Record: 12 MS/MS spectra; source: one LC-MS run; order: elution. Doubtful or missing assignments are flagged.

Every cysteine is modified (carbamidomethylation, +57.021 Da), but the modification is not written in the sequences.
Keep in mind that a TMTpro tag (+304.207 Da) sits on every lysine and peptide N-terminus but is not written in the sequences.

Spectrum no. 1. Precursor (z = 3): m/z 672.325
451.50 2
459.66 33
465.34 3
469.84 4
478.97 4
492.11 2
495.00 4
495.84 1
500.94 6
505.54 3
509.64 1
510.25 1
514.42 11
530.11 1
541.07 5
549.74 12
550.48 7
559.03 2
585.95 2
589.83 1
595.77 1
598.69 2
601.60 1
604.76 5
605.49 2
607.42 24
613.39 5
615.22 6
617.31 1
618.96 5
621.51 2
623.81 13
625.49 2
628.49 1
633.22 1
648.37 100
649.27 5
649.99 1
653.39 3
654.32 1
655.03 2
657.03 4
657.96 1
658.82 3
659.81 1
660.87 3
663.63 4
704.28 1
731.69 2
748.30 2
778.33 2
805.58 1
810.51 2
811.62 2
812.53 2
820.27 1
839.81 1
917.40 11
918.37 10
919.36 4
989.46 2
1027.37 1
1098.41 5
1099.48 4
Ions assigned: 459.66 = y9(2+) | 495.00 = y10(2+) | 500.94 = b8-H3PO4(2+) | 514.42 = b7(2+) | 748.30 = y15(2+) | 917.40 = y9
Proposed sequence: NTTPT(+79.97)GAAPPAGMTSTR (confidence 50%) / NTT(+79.97)PTGAAPPAGMTSTR (confidence 45%)

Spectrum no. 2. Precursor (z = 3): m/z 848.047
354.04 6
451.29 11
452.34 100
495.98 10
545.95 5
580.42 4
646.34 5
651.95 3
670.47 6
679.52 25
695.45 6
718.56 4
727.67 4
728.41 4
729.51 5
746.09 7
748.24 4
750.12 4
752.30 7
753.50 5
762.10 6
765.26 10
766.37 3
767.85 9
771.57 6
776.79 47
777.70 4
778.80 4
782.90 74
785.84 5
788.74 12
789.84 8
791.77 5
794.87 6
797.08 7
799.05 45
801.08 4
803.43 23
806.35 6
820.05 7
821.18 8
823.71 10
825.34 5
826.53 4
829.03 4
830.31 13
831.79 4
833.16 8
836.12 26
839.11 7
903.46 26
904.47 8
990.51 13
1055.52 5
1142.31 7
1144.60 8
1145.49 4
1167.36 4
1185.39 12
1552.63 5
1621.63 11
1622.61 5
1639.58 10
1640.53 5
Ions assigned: 451.29 = y1 | 452.34 = y5(2+) | 495.98 = y6(2+) | 580.42 = y2 | 679.52 = y10(2+) | 767.85 = b11-H2O(2+) | 776.79 = b11(2+) | 806.35 = y4 | 903.46 = y5 | 904.47 = y5 M+1 | 990.51 = y6 | 1167.36 = b7-H2O | 1185.39 = b7 | 1552.63 = b11 | 1621.63 = b12-H2O | 1639.58 = b12 | 1640.53 = b12 M+1
Proposed sequence: SS(+79.97)QDS(+79.97)DTPAQASPPEEK (confidence 30%) / SSQDS(+79.97)DT(+79.97)PAQASPPEEK (confidence 20%) / SS(+79.97)QDSDT(+79.97)PAQASPPEEK (confidence 15%) / S(+79.97)SQDS(+79.97)DTPAQASPPEEK (confidence 10%)

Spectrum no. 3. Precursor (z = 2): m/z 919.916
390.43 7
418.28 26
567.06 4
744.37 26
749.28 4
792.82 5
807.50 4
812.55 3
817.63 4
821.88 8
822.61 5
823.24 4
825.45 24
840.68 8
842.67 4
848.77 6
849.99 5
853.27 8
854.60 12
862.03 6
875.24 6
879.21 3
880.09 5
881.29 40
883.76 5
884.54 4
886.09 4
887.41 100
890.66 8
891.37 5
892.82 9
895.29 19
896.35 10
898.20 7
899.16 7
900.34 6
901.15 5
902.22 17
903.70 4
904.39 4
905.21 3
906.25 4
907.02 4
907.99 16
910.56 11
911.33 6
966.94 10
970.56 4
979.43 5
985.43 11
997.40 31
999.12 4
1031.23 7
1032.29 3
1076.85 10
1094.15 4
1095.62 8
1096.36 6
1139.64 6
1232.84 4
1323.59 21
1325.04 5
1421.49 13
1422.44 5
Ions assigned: 418.28 = b1 | 744.37 = b4-H3PO4 | 979.43 = y9-H2O | 997.40 = y9 | 1323.59 = y12-H3PO4 | 1421.49 = y12 | 1422.44 = y12 M+1
Proposed sequence: IPCS(+79.97)PPHTMGSDR (confidence 90%)
Modified residues: phosphorylation on S4 | Order taken from the database: P2-S4, P5-R13

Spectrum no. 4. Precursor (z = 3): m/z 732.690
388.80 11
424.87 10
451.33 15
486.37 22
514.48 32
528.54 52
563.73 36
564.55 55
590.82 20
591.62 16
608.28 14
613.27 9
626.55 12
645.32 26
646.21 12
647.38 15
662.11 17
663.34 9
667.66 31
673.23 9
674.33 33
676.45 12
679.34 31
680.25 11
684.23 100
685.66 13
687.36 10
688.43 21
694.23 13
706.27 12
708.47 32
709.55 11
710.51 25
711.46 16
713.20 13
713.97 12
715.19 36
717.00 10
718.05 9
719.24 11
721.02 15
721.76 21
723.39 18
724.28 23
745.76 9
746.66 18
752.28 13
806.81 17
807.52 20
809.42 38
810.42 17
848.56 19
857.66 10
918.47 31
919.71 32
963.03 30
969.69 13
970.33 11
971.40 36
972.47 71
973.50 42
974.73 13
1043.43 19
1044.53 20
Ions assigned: 486.37 = y4 | 528.54 = b8-H3PO4(2+) | 563.73 = b9-H3PO4(2+) | 590.82 = y10(2+) | 608.28 = b3-H3PO4 | 626.55 = y11(2+) | 645.32 = b10-H3PO4(2+) | 662.11 = y12(2+) | 679.34 = b4-H3PO4 | 680.25 = b4-H3PO4 M+1 | 694.23 = b10(2+) | 706.27 = b3 | 710.51 = y13(2+) | 752.28 = y6 | 809.42 = y7 | 810.42 = y7 M+1 | 857.66 = b14-H3PO4(2+) | 918.47 = b7-H3PO4 | 972.47 = y8 | 973.50 = y8 M+1 | 1043.43 = y9
Proposed sequence: SFS(+79.97)APAAHAYGHETPLR (confidence 55%) / S(+79.97)FSAPAAHAYGHETPLR (confidence 45%)

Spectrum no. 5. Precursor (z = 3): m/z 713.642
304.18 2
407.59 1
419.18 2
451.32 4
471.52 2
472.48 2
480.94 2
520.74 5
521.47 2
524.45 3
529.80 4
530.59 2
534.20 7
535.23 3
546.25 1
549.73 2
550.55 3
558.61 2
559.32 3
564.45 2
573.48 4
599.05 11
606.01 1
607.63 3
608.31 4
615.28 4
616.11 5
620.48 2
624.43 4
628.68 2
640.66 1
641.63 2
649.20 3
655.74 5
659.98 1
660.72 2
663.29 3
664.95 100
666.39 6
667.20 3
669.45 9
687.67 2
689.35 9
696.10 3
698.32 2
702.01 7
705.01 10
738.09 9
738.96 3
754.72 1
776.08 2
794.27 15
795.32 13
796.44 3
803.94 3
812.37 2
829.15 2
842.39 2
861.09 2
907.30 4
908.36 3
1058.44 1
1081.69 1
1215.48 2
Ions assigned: 304.18 = y2 | 419.18 = y3 | 524.45 = b7-H3PO4(2+) | 534.20 = y4 | 535.23 = y4 M+1 | 615.28 = b3-H3PO4 | 624.43 = b9-H3PO4(2+) | 649.20 = y11(2+) | 705.01 = y12-H2O(2+) | 738.09 = b10(2+) | 794.27 = y6 | 907.30 = y7
Proposed sequence: QLS(+79.97)ESESSLEMDDER (confidence 85%) / QLSES(+79.97)ESSLEMDDER (confidence 15%)
Modified residues: phosphorylation on S3 | Order taken from the database: Q1-E4, S5-S8, E14-R15

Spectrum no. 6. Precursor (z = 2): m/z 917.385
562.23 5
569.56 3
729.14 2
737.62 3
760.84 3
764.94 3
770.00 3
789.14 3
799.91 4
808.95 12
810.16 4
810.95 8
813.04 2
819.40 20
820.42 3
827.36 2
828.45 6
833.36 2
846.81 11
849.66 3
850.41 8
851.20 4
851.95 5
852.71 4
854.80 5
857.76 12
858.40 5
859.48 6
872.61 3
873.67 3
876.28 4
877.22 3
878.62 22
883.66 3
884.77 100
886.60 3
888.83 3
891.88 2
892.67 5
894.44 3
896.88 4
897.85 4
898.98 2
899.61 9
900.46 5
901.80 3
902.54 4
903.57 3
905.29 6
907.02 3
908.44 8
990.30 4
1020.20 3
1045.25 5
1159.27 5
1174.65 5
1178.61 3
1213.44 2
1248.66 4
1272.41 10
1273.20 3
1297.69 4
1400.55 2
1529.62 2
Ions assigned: 562.23 = y5 | 729.14 = b4-H3PO4 | 789.14 = y7 | 808.95 = b4-H2O or b12-H3PO4(2+) | 827.36 = b4 | 876.28 = b5-H3PO4 | 877.22 = b5-H3PO4 M+1 | 990.30 = y9-NH3 | 1045.25 = b6 | 1159.27 = b7 | 1272.41 = b8 | 1400.55 = b9 | 1529.62 = b10
Proposed sequence: S(+79.97)S(+79.97)TSFANIQENAT (confidence 30%) / SS(+79.97)T(+79.97)SFANIQENAT (confidence 25%) / S(+79.97)ST(+79.97)SFANIQENAT (confidence 15%) / SS(+79.97)TS(+79.97)FANIQENAT (confidence 10%)

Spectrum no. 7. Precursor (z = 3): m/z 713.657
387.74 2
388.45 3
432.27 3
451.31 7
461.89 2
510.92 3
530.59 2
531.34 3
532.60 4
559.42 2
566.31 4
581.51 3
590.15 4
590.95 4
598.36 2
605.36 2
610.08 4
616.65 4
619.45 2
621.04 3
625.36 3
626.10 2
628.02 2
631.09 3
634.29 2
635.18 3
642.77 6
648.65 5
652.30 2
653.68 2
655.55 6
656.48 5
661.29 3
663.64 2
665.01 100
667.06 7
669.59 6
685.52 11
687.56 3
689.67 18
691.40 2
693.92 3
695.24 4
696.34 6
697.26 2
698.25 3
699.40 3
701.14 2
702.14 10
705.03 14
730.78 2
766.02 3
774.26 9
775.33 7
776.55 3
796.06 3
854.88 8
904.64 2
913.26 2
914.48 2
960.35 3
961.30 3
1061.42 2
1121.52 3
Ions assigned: 432.27 = y3 | 774.26 = y6 | 960.35 = y8 | 1061.42 = y9
Proposed sequence: ASS(+79.97)VTTFTGEPNMCPR (confidence 35%) / AS(+79.97)SVTTFTGEPNMCPR (confidence 25%) / ASSVTT(+79.97)FTGEPNMCPR (confidence 15%) / ASSVT(+79.97)TFTGEPNMCPR (confidence 15%)

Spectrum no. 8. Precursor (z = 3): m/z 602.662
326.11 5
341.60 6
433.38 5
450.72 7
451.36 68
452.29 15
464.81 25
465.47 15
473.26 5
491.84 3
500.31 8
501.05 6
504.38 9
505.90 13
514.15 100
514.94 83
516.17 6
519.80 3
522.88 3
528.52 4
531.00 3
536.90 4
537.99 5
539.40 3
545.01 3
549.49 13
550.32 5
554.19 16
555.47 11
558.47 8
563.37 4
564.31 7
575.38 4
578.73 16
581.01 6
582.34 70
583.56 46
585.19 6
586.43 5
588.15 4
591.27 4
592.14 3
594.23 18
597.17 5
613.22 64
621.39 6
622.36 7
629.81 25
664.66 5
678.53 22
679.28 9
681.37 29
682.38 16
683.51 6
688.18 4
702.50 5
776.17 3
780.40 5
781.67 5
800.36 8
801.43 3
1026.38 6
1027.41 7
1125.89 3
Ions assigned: 451.36 = y1 | 452.29 = y1 M+1 | 464.81 = b6-H3PO4(2+) | 514.15 = b6(2+) or b7-H3PO4(2+) | 554.19 = b7-H2O(2+) | 582.34 = y2 | 613.22 = b8(2+) | 629.81 = b9-H3PO4(2+) | 678.53 = b9(2+) | 681.37 = y3 | 682.38 = y3 M+1 | 702.50 = b4-H3PO4 | 780.40 = y4 | 800.36 = b4 | 801.43 = b4 M+1 | 1026.38 = b6
Proposed sequence: TIS(+79.97)NPEVVMK (confidence 75%) / T(+79.97)ISNPEVVMK (confidence 20%)

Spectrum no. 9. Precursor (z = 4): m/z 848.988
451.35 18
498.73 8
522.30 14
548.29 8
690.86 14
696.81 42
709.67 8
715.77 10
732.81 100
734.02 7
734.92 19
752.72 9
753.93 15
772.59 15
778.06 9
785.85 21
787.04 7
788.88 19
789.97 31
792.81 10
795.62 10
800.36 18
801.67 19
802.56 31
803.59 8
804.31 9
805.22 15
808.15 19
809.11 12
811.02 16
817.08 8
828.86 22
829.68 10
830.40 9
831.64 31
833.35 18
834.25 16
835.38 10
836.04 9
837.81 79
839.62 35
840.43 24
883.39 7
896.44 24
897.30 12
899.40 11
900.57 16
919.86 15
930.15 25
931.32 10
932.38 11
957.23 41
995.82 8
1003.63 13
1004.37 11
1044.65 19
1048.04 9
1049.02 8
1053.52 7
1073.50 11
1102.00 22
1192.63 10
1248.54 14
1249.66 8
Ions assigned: 696.81 = y17(3+) | 732.81 = y11(2+) | 801.67 = y4 | 837.81 = y22(3+) | 839.62 = y13(2+) | 883.39 = b5 | 896.44 = y14(2+) | 1192.63 = b8
Proposed sequence: NAIS(+79.97)LPVIGGPQALTLPTAQAPPKPPR (confidence 95%)
Modified residues: phosphorylation on S4 | Order taken from the database: N1-L5, P6-I8, P11-A13, T15-L16, P17-P23, K24-R27

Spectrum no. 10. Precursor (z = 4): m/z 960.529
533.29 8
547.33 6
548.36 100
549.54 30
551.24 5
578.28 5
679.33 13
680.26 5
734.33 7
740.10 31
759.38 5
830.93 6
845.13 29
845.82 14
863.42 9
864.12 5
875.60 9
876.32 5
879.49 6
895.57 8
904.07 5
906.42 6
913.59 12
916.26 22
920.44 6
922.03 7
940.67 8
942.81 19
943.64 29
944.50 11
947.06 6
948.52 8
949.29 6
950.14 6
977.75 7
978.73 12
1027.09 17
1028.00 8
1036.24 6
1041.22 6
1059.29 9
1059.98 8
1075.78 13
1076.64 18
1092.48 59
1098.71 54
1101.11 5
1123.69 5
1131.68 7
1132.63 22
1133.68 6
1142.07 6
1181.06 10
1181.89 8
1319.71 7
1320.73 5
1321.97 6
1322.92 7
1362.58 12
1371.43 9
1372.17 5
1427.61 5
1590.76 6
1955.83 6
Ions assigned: 548.36 = y2 | 549.54 = y2 M+1 | 578.28 = b3 | 679.33 = b4 | 680.26 = b4 M+1 | 734.33 = y4 | 740.10 = y12(2+) | 845.13 = y14(2+) | 863.42 = b6 | 879.49 = b16-H3PO4(2+) | 913.59 = y6-NH3 | 916.26 = b7-H2O | 942.81 = y16(2+) | 1041.22 = y18(2+) | 1075.78 = b20-H3PO4(2+) | 1098.71 = y8 | 1181.06 = b21(2+) or b22-H3PO4(2+) | 1371.43 = b25(2+) | 1590.76 = b13
Proposed sequence: SADTPSAPS(+79.97)PPPTPAPVPVPLPPSVPAPVSVPK (confidence 65%) / SADTPSAPSPPPT(+79.97)PAPVPVPLPPSVPAPVSVPK (confidence 10%) / SADTPS(+79.97)APSPPPTPAPVPVPLPPSVPAPVSVPK (confidence 5%)

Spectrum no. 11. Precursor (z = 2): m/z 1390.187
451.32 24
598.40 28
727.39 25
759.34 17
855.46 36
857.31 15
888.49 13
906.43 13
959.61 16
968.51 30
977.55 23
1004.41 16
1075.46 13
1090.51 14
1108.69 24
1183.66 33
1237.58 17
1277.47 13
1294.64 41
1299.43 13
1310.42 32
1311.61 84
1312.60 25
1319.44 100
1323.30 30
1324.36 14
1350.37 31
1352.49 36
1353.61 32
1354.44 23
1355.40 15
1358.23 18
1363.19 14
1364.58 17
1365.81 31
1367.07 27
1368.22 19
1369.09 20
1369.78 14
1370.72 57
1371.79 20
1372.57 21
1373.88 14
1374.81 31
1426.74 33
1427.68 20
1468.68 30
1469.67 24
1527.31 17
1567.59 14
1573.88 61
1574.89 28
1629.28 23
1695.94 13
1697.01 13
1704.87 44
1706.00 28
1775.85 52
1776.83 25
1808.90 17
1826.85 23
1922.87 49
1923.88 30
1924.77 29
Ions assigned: 451.32 = y1 | 598.40 = y2 | 727.39 = y3 | 759.34 = b5-H3PO4 | 855.46 = y4 | 857.31 = b5 | 888.49 = y12(2+) | 906.43 = b6-H3PO4 | 968.51 = y5 | 977.55 = b7-H3PO4 | 1004.41 = b6 | 1075.46 = b7 | 1108.69 = b8-H3PO4 | 1183.66 = y7 | 1294.64 = y8-NH3 | 1311.61 = y8 | 1312.60 = y8 M+1 | 1370.72 = b10-H3PO4 | 1371.79 = b10-H3PO4 M+1 | 1426.74 = y9 | 1427.68 = y9 M+1 | 1468.68 = b10 | 1469.67 = b10 M+1 | 1573.88 = y10 | 1574.89 = y10 M+1 | 1704.87 = y11 | 1706.00 = y11 M+1 | 1775.85 = y12 | 1776.83 = y12 M+1 | 1826.85 = b14-H3PO4 | 1922.87 = y13 | 1923.88 = y13 M+1
Proposed sequence: ATS(+79.97)NVFAMFDQSQIQEFK (confidence 65%) / AT(+79.97)SNVFAMFDQSQIQEFK (confidence 30%)

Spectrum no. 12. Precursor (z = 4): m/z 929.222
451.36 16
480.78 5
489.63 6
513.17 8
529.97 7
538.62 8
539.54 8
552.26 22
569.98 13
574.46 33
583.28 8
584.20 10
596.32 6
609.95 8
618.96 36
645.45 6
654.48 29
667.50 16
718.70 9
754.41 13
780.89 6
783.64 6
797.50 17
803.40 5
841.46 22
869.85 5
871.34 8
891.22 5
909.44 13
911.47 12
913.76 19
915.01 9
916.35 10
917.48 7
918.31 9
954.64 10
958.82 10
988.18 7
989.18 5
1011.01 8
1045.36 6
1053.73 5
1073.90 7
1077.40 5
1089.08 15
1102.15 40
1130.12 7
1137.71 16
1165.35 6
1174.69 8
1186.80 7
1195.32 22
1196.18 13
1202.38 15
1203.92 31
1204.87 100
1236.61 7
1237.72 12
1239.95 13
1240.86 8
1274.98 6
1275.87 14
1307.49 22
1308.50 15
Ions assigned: 451.36 = y1 | 552.26 = y2 | 618.96 = b9(2+) | 667.50 = y3 | 754.41 = y4 | 841.46 = y5 | 918.31 = b5-H2O | 954.64 = y6 | 1089.08 = b19(2+) | 1195.32 = y21-H2O(2+) | 1203.92 = y21(2+) | 1236.61 = b9 | 1239.95 = y22(2+) | 1307.49 = b10 | 1308.50 = b10 M+1
Proposed sequence: SM(+15.99)S(+79.97)ETGTAAAPGVSSELLSVAAQTLLSSDTK (confidence 40%) / S(+79.97)M(+15.99)SETGTAAAPGVSSELLSVAAQTLLSSDTK (confidence 25%) / SM(+15.99)SET(+79.97)GTAAAPGVSSELLSVAAQTLLSSDTK (confidence 10%) / SM(+15.99)SETGT(+79.97)AAAPGVSSELLSVAAQTLLSSDTK (confidence 10%)

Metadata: The sample derives from Mus musculus. The study asks which genetic factors drive protein phosphorylation across genetically diverse mice. Heart, kidney and liver from one male and one female mouse of each of 58 Collaborative Cross strains were profiled for proteins, phosphopeptides and transcripts. Phosphorylation QTL were mapped and mediation analysis identified kinases and other regulators. Each run is a TMT multiplex of many mice. Sample conditions: strain: Collaborative Cross strains (mixed in multiplex); material: kidney; treatment: fasted 6 hours; extract: Fe-NTA phosphopeptide enrichment; multiplexed samples: male and female mice of 58 Collaborative Cross strains plus pooled reference. The sample was digested using trypsin. Tandem mass spectra were obtained by CID. Fragment m/z values are accurate only to about 0.5.